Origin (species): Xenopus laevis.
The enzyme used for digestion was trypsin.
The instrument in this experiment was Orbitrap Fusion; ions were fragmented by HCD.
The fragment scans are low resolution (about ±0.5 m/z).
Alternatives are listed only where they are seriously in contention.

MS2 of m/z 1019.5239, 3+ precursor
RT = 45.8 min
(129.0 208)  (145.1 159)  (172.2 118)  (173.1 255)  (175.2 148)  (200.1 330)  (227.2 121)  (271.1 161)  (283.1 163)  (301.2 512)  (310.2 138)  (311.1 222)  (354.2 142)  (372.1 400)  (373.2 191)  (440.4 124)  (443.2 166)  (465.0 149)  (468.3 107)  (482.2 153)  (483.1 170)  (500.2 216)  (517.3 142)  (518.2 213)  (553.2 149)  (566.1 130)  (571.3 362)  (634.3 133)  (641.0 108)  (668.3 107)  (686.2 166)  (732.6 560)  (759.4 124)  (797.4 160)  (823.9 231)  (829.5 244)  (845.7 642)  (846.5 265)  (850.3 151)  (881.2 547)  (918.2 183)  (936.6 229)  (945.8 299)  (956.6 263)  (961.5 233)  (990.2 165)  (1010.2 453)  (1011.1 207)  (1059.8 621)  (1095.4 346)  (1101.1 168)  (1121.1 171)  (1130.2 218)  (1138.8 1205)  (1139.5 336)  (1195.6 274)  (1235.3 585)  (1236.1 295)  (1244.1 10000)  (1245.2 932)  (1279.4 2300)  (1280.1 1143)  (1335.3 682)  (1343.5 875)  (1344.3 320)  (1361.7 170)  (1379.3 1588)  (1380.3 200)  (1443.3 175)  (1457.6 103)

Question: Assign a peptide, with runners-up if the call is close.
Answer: TAQAQAPISAVEEAPEPVHTGGVYRPPGAR [0.99]

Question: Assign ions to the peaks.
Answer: 1244.1: y24(2+) | 1279.4: y25(2+) | 1138.8: y22(2+) | 1343.5: y26(2+) | 845.7: y16(2+) | 1059.8: y20(2+) | 732.6: y14(2+) | 881.2: y17(2+) | 301.2: b3 | 1010.2: y19(2+) | 372.1: b4 | 571.3: b6 | 1095.4: y21(2+) | 945.8: y18(2+) | 173.1: b2 | 829.5: y24(3+) | 936.6: y18-H2O(2+) | 500.2: b5

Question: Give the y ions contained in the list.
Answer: y14, y16, y17, y18, y19, y20, y21, y22, y24, y25 and y26.

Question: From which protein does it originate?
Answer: Protein CDV3 homolog B (cdv3-b, A4PB26), residues 138 to 167; the same sequence is also encoded elsewhere (other genes: 2).

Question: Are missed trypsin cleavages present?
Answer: Zero missed sites.

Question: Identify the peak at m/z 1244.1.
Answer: m/z 1244.1 = y24(2+); the last 24 residues (PISAVEEAPEPVHTGGVYRPPGAR), charge 2+.